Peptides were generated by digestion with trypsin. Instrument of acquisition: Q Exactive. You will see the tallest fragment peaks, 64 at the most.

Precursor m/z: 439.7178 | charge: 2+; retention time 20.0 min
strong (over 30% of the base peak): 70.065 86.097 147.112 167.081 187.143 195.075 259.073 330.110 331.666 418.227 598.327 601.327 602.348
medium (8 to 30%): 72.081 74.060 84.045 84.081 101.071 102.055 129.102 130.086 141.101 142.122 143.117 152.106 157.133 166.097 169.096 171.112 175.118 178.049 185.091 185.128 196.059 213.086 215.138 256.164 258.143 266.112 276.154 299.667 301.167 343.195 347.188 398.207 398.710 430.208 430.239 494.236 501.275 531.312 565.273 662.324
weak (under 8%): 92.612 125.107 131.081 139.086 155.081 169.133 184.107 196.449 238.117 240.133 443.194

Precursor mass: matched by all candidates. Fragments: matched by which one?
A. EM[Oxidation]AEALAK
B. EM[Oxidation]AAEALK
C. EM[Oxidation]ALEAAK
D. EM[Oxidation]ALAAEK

D
The counts of b and y ions that match are 3 for A, 3 for B, 4 for C and 6 for D.

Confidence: 0.99
Labelled peaks: 86.097 imm(L/I); 259.073 b2-H2O; 330.110 b3-H2O; 418.227 y4; 602.348 y6; 147.112 y1; 129.102 y1-H2O; 347.188 y3; 531.312 y5; 276.154 y2; 102.055 a1; 130.086 y1-NH3; 84.081 imm(K-NH3); 84.045 imm(E-H2O); 256.164 internal ALA; 213.086 b2-CH4SO; 258.143 y2-H2O; 443.194 b4-H2O